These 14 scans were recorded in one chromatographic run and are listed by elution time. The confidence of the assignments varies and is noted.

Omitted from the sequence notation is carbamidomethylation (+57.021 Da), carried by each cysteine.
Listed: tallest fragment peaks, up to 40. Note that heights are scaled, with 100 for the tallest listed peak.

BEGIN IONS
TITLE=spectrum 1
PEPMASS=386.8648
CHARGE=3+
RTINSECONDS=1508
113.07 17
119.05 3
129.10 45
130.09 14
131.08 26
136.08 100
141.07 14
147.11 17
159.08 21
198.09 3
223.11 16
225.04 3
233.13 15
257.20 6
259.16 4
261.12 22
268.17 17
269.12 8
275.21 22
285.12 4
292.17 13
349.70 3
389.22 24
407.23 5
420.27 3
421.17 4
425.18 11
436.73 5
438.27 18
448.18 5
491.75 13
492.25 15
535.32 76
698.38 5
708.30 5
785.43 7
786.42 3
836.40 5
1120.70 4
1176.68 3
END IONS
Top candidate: GTQSSYPYKK
How sure: 99%
PTMs: none | Precursor neutral mass: 1157.573 Da
What each peak is:
129.10: y(1)-H2O
130.09: y(1)-NH3
131.08: a(2)
136.08: Imm-Y
141.07: b(2)-H2O
147.11: y(1)
159.08: b(2)
233.13: int. YP-CO
257.20: y(2)-H2O
261.12: int. YP
268.17: y(4)++
269.12: b(3)-H2O
275.21: y(2)
292.17: int. YK
349.70: y(5)++
389.22: int. PYK
436.73: y(7)++
438.27: y(3)
491.75: y(8)-H2O++
492.25: y(8)-H2O++ M+1
535.32: y(4)
698.38: y(5)

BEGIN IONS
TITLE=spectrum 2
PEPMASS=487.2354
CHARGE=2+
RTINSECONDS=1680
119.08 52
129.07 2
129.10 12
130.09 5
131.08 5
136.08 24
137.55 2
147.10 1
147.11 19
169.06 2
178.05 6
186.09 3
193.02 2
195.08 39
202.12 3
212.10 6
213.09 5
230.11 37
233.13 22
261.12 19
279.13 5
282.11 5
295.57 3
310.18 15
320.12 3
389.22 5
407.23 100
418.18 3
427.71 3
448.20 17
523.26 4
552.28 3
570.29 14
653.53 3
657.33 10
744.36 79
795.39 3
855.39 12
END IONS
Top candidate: TQSSYPYK
How sure: 99%
PTMs: none | Precursor neutral mass: 972.456 Da
What each peak is:
129.10: y(1)-H2O
130.09: y(1)-NH3
136.08: Imm-Y
147.11: y(1)
202.12: a(2)
212.10: b(2)-H2O
213.09: b(2)-NH3
230.11: b(2)
233.13: int. YP-CO
261.12: int. YP
310.18: y(2)
389.22: y(3)-H2O
407.23: y(3)
427.71: y(7)-H2O++
552.28: y(4)-H2O
570.29: y(4)
657.33: y(5)
744.36: y(6)
855.39: y(7)-NH3

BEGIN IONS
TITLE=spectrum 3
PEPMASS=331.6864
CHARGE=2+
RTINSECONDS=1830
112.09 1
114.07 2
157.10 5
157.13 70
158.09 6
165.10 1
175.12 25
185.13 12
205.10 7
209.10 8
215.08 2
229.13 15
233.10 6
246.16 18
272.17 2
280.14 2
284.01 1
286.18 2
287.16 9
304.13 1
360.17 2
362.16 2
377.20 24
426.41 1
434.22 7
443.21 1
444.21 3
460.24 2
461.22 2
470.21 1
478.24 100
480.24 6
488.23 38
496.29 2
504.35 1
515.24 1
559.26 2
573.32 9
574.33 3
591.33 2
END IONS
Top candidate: ALTMAR
How sure: 80%
Other contenders: AITMAR (prob. 20%)
Precursor neutral mass: 661.358 Da
What each peak is for the leading candidate:
112.09: Imm-R-NH3
157.13: a(2)
158.09: y(1)-NH3
175.12: y(1)
185.13: b(2)
205.10: int. TM-CO
215.08: int. TM-H2O
229.13: y(2)-NH3
233.10: int. TM
246.16: y(2)
286.18: b(3)
287.16: y(5)-H2O++
304.13: int. TMA
360.17: y(3)-NH3
377.20: y(3)
460.24: y(4)-H2O
461.22: y(4)-NH3
478.24: y(4)
573.32: y(5)-H2O
591.33: y(5)

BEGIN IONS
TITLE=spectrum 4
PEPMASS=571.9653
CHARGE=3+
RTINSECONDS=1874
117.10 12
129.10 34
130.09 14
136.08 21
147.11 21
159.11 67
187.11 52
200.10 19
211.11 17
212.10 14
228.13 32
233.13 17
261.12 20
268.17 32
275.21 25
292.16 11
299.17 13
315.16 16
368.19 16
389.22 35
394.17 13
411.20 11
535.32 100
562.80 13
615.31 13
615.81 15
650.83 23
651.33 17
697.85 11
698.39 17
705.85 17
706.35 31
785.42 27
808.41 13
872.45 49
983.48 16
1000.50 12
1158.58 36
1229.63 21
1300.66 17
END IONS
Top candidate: VSVQAAGTQSSYPYKK
How sure: 99%
PTMs: none | Precursor neutral mass: 1712.874 Da
What each peak is:
129.10: y(1)-H2O
130.09: y(1)-NH3
136.08: Imm-Y
147.11: y(1)
159.11: a(2)
187.11: b(2)
200.10: int. QA
228.13: int. VQ
233.13: int. YP-CO
261.12: int. YP
268.17: y(4)++
275.21: y(2)
292.16: int. YK
299.17: int. VQA
315.16: int. SVQ
389.22: int. PYK
535.32: y(4)
615.31: y(11)++
615.81: y(11)++ M+1
650.83: y(12)++
698.39: y(5)
705.85: y(13)-H2O++
706.35: y(13)-NH3++
785.42: y(6)
872.45: y(7)
983.48: y(8)-NH3
1000.50: y(8)
1158.58: y(10)
1229.63: y(11)
1300.66: y(12)

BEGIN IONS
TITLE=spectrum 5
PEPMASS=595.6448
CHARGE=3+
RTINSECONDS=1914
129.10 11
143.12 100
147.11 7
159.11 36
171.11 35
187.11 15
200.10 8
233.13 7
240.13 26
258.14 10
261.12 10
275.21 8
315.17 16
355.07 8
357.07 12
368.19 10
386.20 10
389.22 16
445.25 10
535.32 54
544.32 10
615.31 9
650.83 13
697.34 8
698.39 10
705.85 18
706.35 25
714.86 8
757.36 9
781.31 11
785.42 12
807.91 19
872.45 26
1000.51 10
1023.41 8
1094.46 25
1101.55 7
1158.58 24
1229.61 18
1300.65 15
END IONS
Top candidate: AVSVQAAGTQSSYPYKK
How sure: 99%
PTMs: none | Precursor neutral mass: 1783.913 Da
What each peak is:
129.10: y(1)-H2O
143.12: a(2)
147.11: y(1)
159.11: int. VS-CO
171.11: b(2)
187.11: int. VS
200.10: int. QA
233.13: int. YP-CO
240.13: b(3)-H2O
258.14: b(3)
261.12: int. YP
275.21: y(2)
315.17: int. SVQ
386.20: int. SVQA
389.22: int. PYK
535.32: y(4)
615.31: y(11)++
650.83: y(12)++
698.39: y(5)
705.85: y(13)-H2O++
706.35: y(13)-NH3++
714.86: y(13)++
785.42: b(9)
807.91: y(15)++
872.45: y(7)
1000.51: b(11)
1101.55: y(9)
1158.58: y(10)
1229.61: y(11)
1300.65: y(12)

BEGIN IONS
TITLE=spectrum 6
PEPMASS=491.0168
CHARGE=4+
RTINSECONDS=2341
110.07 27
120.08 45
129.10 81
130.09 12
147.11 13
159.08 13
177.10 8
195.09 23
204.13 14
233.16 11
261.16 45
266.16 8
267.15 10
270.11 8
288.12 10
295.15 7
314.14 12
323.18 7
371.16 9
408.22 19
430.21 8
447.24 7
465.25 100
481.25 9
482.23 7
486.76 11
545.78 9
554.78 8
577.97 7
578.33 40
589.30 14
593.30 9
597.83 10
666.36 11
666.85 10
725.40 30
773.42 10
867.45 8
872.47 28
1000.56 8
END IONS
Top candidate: KTGETIHGHKFFIGFGGK
How sure: 99%
PTMs: none | Precursor neutral mass: 1960.038 Da
What each peak is:
110.07: Imm-H
120.08: Imm-F
129.10: y(1)-H2O
130.09: y(1)-NH3
147.11: y(1)
159.08: int. TG
195.09: int. HG
204.13: y(2)
261.16: y(3)
266.16: int. HK
267.15: int. FF-CO
270.11: int. TGE-H2O
288.12: int. TGE
295.15: int. FF
323.18: int. GHK
408.22: y(4)
465.25: y(5)
481.25: b(9)++
486.76: p-NH3++++
577.97: y(16)+++
578.33: y(6)
597.83: y(11)++
666.36: y(12)++
725.40: y(7)
773.42: y(14)++
872.47: y(8)
1000.56: y(9)

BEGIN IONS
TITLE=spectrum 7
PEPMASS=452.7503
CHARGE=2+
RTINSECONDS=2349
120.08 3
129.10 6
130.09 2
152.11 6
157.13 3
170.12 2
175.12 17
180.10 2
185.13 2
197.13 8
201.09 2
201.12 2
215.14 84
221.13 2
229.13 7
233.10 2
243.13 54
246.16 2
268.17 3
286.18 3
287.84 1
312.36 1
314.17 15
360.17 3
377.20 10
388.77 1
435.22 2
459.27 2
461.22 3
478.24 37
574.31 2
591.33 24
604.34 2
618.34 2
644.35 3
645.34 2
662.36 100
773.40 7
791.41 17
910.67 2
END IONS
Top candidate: LEALTMAR
How sure: 99%
PTMs: none | Precursor neutral mass: 903.486 Da
What each peak is:
157.13: int. AL-CO
175.12: y(1)
185.13: int. AL
201.09: int. EA
215.14: a(2)
229.13: y(2)-NH3
233.10: int. TM
243.13: b(2)
246.16: y(2)
286.18: a(3)
314.17: b(3)
360.17: y(3)-NH3
377.20: y(3)
461.22: y(4)-NH3
478.24: y(4)
591.33: y(5)
644.35: y(6)-H2O
645.34: y(6)-NH3
662.36: y(6)
773.40: y(7)-H2O
791.41: y(7)

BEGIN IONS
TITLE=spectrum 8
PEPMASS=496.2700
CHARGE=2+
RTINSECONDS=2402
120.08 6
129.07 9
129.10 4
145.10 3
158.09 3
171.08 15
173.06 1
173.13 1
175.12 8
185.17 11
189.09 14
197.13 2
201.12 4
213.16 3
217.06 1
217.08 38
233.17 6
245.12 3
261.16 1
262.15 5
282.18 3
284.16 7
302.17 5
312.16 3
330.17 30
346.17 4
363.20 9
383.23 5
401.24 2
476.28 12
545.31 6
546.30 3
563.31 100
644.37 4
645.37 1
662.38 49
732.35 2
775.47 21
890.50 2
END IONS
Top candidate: TDLVSLTSR
How sure: 90%
PTMs: none | Precursor neutral mass: 990.525 Da
What each peak is:
158.09: y(1)-NH3
173.13: int. SL-CO
175.12: y(1)
185.17: int. LV-CO
189.09: a(2)
201.12: int. SL
213.16: int. LV
217.08: b(2)
245.12: y(2)-NH3
262.15: y(2)
302.17: a(3)
312.16: b(3)-H2O
330.17: b(3)
346.17: y(3)-NH3
363.20: y(3)
401.24: int. VSLT
476.28: y(4)
545.31: y(5)-H2O
563.31: y(5)
644.37: y(6)-H2O
662.38: y(6)
775.47: y(7)

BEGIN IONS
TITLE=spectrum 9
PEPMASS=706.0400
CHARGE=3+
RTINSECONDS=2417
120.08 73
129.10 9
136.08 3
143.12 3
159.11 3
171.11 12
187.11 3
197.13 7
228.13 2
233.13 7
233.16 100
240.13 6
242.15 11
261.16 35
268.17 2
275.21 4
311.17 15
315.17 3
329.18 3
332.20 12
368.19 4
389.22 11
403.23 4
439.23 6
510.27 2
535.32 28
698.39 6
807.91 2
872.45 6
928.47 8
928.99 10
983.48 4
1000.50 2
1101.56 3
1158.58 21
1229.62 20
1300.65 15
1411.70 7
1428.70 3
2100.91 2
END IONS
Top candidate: FIAAVSVQAAGTQSSYPYKK
How sure: 99%
PTMs: none | Precursor neutral mass: 2115.098 Da
What each peak is:
120.08: Imm-F
129.10: y(1)-H2O
136.08: Imm-Y
143.12: int. AV-CO
159.11: int. VS-CO
171.11: int. AV
187.11: int. VS
228.13: int. VQ
233.16: a(2)
242.15: int. AAV
261.16: b(2)
268.17: y(4)++
275.21: y(2)
315.17: int. SVQ
329.18: int. AAVS
332.20: b(3)
389.22: int. PYK
403.23: b(4)
535.32: y(4)
698.39: y(5)
807.91: y(15)++
872.45: y(7)
928.47: y(18)++
983.48: y(8)-NH3
1101.56: y(9)
1158.58: y(10)
1229.62: y(11)
1300.65: y(12)
1411.70: y(13)-NH3

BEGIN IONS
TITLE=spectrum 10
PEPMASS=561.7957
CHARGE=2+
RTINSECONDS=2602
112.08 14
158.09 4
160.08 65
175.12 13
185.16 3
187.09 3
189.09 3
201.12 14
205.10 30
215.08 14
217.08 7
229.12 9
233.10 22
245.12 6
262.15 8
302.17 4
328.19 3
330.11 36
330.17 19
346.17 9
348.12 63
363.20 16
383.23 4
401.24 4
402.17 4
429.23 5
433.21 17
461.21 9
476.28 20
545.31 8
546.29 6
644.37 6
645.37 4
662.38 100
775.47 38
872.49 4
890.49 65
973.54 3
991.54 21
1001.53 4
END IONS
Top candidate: MTDLVSLTSR
How sure: 99%
PTMs: none | Precursor neutral mass: 1121.577 Da
What each peak is:
158.09: y(1)-NH3
175.12: y(1)
189.09: int. TS
201.12: int. SL
205.10: a(2)
215.08: b(2)-H2O
217.08: int. TD
229.12: int. DL
233.10: b(2)
245.12: y(2)-NH3
262.15: y(2)
302.17: int. SLT
330.11: b(3)-H2O
330.17: int. TDL
346.17: y(3)-NH3
348.12: b(3)
363.20: y(3)
401.24: int. VSLT
429.23: int. TDLV
433.21: a(4)
461.21: b(4)
476.28: y(4)
545.31: y(5)-H2O
546.29: y(5)-NH3
644.37: y(6)-H2O
662.38: y(6)
775.47: y(7)
872.49: y(8)-H2O
890.49: y(8)
973.54: y(9)-H2O
991.54: y(9)

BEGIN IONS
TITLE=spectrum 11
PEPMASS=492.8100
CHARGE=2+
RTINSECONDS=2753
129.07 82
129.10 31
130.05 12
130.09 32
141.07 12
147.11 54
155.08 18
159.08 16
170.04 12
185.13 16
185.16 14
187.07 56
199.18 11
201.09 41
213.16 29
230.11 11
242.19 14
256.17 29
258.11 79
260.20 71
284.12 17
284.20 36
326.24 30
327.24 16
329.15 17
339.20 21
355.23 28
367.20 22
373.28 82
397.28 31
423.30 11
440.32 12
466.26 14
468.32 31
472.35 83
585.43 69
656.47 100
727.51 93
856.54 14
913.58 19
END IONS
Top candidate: AGEAALVLLK
How sure: 99%
PTMs: none | Precursor neutral mass: 983.605 Da
What each peak is:
129.07: b(2)
129.10: y(1)-H2O
130.09: y(1)-NH3
147.11: y(1)
159.08: int. GE-CO
185.13: int. AL
185.16: int. LV-CO
187.07: int. GE
201.09: int. EA
213.16: int. LV
230.11: a(3)
242.19: y(2)-H2O
256.17: int. AAL
258.11: b(3)
260.20: y(2)
284.20: int. ALV
326.24: int. LVL
329.15: b(4)
355.23: int. AALV
373.28: y(3)
397.28: int. ALVL
472.35: y(4)
585.43: y(5)
656.47: y(6)
727.51: y(7)
856.54: y(8)
913.58: y(9)

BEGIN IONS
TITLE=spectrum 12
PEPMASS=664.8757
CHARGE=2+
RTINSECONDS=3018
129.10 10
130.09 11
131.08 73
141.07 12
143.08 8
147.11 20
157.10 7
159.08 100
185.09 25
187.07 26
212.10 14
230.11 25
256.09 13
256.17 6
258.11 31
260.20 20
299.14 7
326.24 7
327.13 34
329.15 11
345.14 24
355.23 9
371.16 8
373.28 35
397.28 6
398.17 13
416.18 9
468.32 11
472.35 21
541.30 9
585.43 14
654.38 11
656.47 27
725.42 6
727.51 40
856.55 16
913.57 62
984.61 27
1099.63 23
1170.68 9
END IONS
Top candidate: SAADAGEAALVLLK
How sure: 99%
PTMs: none | Precursor neutral mass: 1327.737 Da
What each peak is:
129.10: y(1)-H2O
130.09: y(1)-NH3
131.08: a(2)
141.07: b(2)-H2O
143.08: int. AA
147.11: y(1)
159.08: b(2)
187.07: int. AD
212.10: b(3)-H2O
230.11: b(3)
256.17: int. AAL
258.11: int. AAD
260.20: y(2)
326.24: int. LVL
327.13: b(4)-H2O
329.15: int. AADA
345.14: b(4)
355.23: int. AALV
373.28: y(3)
397.28: int. ALVL
398.17: b(5)-H2O
416.18: b(5)
472.35: y(4)
585.43: y(5)
656.47: y(6)
727.51: y(7)
856.55: y(8)
913.57: y(9)
984.61: y(10)
1099.63: y(11)
1170.68: y(12)

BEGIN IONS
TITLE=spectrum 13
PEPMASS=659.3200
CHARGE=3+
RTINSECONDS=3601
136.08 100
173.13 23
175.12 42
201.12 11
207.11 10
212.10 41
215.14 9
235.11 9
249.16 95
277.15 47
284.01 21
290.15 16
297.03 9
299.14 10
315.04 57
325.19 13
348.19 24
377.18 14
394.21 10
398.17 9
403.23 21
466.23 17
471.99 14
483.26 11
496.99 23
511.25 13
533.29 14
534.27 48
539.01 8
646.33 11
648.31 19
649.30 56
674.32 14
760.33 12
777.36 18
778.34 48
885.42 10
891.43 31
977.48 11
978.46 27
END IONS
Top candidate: YLAYYPNLSLEDMLN[+0.9840]R
How sure: 99%
PTMs: deamidation on N15 | Precursor neutral mass: 1974.938 Da
What each peak is:
136.08: Imm-Y
173.13: int. LS-CO
175.12: y(1)
201.12: int. LS
207.11: int. AY-CO
212.10: int. PN
235.11: int. AY
249.16: a(2)
277.15: b(2)
290.15: y(2)
325.19: int. PNL
348.19: b(3)
398.17: int. AYY
403.23: y(3)
483.26: a(4)
511.25: b(4)
534.27: y(4)
646.33: a(5)
649.30: y(5)
674.32: b(5)
760.33: y(6)-H2O
778.34: y(6)
885.42: b(7)
891.43: y(7)
978.46: y(8)

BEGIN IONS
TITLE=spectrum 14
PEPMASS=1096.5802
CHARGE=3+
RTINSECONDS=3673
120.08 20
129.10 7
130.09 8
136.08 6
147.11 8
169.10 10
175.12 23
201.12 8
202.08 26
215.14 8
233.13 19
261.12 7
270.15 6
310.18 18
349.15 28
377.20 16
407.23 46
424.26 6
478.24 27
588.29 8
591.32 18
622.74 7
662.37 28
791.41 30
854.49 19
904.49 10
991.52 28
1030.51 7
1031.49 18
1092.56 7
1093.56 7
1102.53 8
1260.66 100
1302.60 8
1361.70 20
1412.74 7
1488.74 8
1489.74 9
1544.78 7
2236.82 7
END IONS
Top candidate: [+43.0058]-AANVISRAKVMVCQLEITPATSLEALTMAR
How sure: 90%
PTMs: carbamylation on the N-terminus | Precursor neutral mass: 3286.719 Da
What each peak is:
169.10: int. PA
175.12: y(1)
201.12: int. IS
215.14: int. IT
270.15: int. TPA
377.20: y(3)
478.24: y(4)
591.32: y(5)
662.37: y(6)
791.41: y(7)
904.49: y(8)
991.52: y(9)
1092.56: y(10)
1093.56: y(10) M+1
1260.66: y(12)
1361.70: y(13)

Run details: Origin (species): Homo sapiens. Method used for fragmentation: HCD.